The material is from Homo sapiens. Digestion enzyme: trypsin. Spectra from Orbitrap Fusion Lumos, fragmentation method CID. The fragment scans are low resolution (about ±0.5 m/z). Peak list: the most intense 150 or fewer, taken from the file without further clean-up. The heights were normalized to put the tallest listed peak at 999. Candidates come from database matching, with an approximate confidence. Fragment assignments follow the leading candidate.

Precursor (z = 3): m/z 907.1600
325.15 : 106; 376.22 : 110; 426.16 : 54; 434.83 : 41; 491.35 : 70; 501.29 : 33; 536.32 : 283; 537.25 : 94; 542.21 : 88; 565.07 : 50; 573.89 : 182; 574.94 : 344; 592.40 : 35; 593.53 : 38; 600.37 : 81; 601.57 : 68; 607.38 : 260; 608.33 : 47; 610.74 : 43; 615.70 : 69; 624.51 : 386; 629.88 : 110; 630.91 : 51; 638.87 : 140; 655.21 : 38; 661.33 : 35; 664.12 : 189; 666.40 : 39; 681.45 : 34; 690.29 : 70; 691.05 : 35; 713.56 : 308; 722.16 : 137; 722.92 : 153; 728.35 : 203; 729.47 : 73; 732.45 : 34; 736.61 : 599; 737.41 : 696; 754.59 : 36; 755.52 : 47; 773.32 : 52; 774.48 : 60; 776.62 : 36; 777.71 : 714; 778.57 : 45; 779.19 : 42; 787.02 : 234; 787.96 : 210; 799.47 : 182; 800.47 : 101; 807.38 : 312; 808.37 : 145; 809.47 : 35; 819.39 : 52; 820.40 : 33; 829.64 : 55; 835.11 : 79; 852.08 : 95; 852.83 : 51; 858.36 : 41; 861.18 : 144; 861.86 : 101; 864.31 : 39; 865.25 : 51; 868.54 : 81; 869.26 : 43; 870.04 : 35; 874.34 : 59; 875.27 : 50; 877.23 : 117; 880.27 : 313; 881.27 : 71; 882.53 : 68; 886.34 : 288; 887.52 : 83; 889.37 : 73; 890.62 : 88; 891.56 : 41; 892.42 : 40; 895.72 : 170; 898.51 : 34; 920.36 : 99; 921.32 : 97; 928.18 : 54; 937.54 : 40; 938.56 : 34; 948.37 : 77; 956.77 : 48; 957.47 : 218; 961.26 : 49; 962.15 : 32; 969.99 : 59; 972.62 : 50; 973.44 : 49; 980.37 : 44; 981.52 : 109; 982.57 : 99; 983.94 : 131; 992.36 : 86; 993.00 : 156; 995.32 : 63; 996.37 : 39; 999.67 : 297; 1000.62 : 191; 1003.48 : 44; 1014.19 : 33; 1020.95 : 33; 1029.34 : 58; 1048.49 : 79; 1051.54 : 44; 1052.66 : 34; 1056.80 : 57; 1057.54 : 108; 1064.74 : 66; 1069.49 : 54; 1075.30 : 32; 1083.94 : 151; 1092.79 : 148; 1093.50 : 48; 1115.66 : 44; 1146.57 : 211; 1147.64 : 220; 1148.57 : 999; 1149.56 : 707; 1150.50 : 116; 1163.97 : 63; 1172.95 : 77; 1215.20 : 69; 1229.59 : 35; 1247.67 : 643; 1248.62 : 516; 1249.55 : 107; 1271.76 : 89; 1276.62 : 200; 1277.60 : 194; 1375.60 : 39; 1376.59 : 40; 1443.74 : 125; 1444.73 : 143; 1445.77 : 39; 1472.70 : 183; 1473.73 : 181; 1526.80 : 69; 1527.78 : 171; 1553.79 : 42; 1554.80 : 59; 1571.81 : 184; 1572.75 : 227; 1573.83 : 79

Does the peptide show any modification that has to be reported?
Yes, as follows: a TMT 6/10/11-plex tag on the N-terminus, oxidation on M9, carbamidomethylation on C20 and a TMT 6/10/11-plex tag on K21.

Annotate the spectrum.
376.22 (y1), 536.32 (y2), 607.38 (y3), 807.38 (y5), 920.36 (y6), 1051.54 (y7), 1148.57 (y8), 574.94 (y8^2+), 1276.62 (y9), 638.87 (y9^2+), 1375.60 (y10), 1472.70 (y11), 736.61 (y11^2+), 861.18 (y13^2+), 501.29 (b3), 600.37 (b4), 799.47 (b6), 886.34 (b7), 999.67 (b8), 1146.57 (b9), 1247.67 (b10), 624.51 (b10^2+), 1443.74 (b12), 1571.81 (b13), 957.47 (b16^2+), 993.00 (b17^2+), 1057.54 (b18^2+), 1092.79 (b19^2+), 852.08 (y13-18^2+), 868.54 (b7-18), 981.52 (b8-18), 713.56 (b12-18^2+), 1553.79 (b13-18), 777.71 (b13-18^2+), 537.25 (y2 iso1), 608.33 (y3 iso1), 800.47 (b6 iso1), 808.37 (y5 iso1), 887.52 (b7 iso1), 1000.62 (b8 iso1), 1052.66 (y7 iso1), 1149.56 (y8 iso1), 1248.62 (b10 iso1), 1277.60 (y9 iso1), 1376.59 (y10 iso1), 1473.73 (y11 iso1)

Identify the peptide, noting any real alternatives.
(+229.16)-ALSVQASLM(+15.99)TPVQPMLAEAC(+57.02)K(+229.16)
Probability correct: 99%

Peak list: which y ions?
y1, y2, y3, y5, y6, y7, y8, y9, y10, y11 and y13.